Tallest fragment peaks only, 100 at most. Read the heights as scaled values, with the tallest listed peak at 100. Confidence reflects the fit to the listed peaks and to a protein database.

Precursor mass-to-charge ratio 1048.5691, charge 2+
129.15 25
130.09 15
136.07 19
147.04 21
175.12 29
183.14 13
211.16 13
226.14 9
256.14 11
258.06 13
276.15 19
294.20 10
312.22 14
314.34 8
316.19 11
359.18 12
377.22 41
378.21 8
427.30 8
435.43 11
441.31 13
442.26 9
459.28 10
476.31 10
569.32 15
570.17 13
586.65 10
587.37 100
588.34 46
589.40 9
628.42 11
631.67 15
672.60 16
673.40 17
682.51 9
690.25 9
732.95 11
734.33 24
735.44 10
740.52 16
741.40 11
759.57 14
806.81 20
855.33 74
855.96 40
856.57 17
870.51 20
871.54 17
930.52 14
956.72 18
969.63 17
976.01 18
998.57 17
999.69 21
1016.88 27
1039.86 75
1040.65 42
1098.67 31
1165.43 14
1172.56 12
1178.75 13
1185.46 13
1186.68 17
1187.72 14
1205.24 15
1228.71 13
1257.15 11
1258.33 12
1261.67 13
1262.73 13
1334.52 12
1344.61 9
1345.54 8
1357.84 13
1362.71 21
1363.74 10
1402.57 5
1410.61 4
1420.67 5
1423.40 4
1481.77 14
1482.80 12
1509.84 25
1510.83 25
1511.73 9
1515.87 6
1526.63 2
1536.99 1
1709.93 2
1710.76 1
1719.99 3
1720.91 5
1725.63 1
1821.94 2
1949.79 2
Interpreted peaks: 147.04 is y1 +K | 276.15 is y2 +E | 377.22 is y3 +T | 587.37 is y5 +PL | 734.33 is y6 +F | 998.57 is y8 +YT | 1228.71 is y10 +TE | 256.14 is b2 +RV | 969.63 is b9 | 1098.67 is b10 +E | 1261.67 is b11 +Y | 1362.71 is b12 +T | 1509.84 is b13 +F | 1719.99 is b15 +PL | 359.18 is y3-H2O | 569.32 is y5-H2O | 1709.93 is y15-H2O | 1481.77 is a13 | 129.15 is a1 or y1-H2O | 1039.86 is p-H2O^2 | 136.07 is immonium Y | 378.21 is y3 isotope | 588.34 is y5 isotope | 735.44 is y6 isotope | 1363.74 is b12 isotope | 1510.83 is b13 isotope | 1710.76 is y15-H2O isotope
Call: RVLALSVETEYTFPLTEK (99%)
Chemical formula: C96H154N22O30 | Precursor error: +1.7 ppm | Share of listed intensity explained: 40% | Organism: Mus musculus | Neutral mass: 2095.124 Da | Residues whose order the peaks leave open: R1-V2, L3-E8, P14-L15

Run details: The biological material was derived from Mus musculus. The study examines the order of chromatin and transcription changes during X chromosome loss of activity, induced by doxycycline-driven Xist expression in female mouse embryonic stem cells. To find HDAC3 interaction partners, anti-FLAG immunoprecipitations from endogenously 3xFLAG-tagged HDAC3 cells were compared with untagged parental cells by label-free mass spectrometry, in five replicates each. Sample conditions: strain: TX1072 female embryonic stem cell line or derived clone; material: embryonic stem cell nuclear extract; extract: anti-FLAG immunoprecipitation, on-bead digest. Peptides were produced with trypsin as the protease. Instrument: Orbitrap Fusion (fragmentation by HCD). Low-resolution MS/MS; allow 0.5 m/z on fragment masses.